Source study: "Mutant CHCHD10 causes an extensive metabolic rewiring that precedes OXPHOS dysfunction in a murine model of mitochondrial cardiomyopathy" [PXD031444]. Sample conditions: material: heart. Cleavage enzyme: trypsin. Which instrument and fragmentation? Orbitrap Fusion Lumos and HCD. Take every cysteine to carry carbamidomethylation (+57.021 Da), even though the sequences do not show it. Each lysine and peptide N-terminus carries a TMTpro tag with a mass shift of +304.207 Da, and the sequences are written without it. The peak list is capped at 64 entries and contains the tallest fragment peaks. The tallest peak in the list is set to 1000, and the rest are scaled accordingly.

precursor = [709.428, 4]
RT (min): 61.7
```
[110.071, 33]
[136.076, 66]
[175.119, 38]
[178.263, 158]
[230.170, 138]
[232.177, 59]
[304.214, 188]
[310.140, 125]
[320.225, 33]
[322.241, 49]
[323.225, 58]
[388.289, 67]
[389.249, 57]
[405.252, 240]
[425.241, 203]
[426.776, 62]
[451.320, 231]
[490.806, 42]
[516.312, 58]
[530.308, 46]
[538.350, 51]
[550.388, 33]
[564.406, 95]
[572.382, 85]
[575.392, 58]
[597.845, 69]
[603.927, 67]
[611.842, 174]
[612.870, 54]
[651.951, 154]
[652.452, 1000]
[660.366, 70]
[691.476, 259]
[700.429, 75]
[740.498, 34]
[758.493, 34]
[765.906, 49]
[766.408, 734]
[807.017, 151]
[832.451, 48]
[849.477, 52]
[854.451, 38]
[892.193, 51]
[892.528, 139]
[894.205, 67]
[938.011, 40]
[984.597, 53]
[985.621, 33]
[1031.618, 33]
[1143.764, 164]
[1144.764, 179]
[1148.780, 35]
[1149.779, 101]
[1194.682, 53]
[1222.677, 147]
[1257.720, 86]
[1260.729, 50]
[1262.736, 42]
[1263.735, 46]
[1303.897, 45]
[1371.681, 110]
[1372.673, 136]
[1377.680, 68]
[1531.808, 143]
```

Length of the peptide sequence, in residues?
It contains 17 residues.

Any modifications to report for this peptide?
None to report.

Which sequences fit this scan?
1) TTARDPIYPPDPPIKLK	0.99

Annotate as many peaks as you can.
Imm-Y: 136.08
int. PPD: 310.14
b5++: 425.24
y1+: 451.32
b7++: 530.31
y9+++: 538.35
y2+: 564.41
y5++: 603.93
b8++: 611.84
y6++: 652.45
b9++: 660.37
int. PPIK: 740.50
y8++: 758.49
b11++: 766.41
y9++: 807.02
b5-NH3+: 832.45
b5+: 849.48
b13-H2O++: 854.45
a8+: 1194.68
b8+: 1222.68
y6+: 1303.90
b11+: 1531.81

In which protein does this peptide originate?
Titin (Ttn, A2ASS6), residues 17792 to 17808.